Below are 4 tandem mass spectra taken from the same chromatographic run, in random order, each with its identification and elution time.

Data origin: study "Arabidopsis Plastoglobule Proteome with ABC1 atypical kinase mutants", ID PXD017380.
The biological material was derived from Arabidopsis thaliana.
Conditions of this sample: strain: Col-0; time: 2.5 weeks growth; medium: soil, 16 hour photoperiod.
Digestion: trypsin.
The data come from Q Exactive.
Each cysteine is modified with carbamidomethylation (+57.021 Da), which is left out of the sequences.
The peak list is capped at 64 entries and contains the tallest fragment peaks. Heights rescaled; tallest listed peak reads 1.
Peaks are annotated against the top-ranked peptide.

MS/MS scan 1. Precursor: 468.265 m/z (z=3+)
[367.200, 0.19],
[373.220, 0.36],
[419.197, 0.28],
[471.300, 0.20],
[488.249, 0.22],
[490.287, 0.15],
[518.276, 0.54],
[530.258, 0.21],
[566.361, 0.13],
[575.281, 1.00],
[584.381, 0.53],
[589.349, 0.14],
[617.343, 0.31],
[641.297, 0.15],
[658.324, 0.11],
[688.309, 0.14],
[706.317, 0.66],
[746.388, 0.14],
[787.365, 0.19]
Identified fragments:
373.220: y3
488.249: y4
575.281: y5
706.317: y6
471.300: b4
584.381: b5
688.309: y6-H2O
566.361: b5-H2O
Call: KQTLLLMSDTPR [0.99]
Apparently also in the isolation window: FRDVVEQYYGK, 3+, precursor 468.57. Ions: y3 367.200, b4 518.276, b5 617.343, y5 658.324, b6 746.388, y6 787.365
RT (min): 31.2

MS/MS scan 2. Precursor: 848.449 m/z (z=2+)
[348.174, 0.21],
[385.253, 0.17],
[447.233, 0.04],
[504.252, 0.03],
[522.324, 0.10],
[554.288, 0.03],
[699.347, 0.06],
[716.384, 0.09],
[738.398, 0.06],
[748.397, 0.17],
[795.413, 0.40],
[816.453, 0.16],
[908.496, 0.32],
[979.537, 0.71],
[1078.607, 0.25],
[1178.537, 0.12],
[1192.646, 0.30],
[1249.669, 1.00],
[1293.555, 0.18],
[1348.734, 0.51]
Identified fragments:
385.253: y3
522.324: y4
738.398: y6
795.413: y7
908.496: y8
979.537: y9
1078.607: y10
1192.646: y11
1249.669: y12
1348.734: y13
748.397: y14^2
447.233: b4
504.252: b5
699.347: b7-H2O
816.453: precursor-CH4SO^2
Call: TVM(+15.99)VGNVALGSEHPIR [0.99]
RT (min): 31.0

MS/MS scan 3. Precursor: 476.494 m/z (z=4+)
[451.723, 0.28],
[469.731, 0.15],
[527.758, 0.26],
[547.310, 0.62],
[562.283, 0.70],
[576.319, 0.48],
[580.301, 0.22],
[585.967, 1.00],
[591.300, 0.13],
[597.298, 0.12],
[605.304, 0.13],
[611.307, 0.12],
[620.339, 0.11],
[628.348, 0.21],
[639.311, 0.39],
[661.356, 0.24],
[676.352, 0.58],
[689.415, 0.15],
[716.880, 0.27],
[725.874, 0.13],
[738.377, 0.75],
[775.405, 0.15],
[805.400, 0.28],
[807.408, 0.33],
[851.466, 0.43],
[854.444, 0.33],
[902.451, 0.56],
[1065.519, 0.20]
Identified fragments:
547.310: y5
676.352: y6
805.400: y7
902.451: y8
451.723: y8^2
1065.519: y9
597.298: y10^2
661.356: y11^2
725.874: y12^2
807.408: y13^2
562.283: y14^3
585.967: y15^3
716.880: y12-H2O^2
605.304: b10-H2O^2
Call: FAAYEKKYPEEASELK [0.99]
RT (min): 28.0

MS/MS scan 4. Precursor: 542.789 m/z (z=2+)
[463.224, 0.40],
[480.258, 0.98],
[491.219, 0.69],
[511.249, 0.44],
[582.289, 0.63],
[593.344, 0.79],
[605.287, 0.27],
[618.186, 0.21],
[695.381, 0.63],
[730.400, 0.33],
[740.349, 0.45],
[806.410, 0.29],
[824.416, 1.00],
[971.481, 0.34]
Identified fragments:
511.249: y4
582.289: y5
695.381: y6
824.416: y7
971.481: y8
806.410: y7-H2O
Call: LFEIAYNSK [0.99]
RT (min): 34.6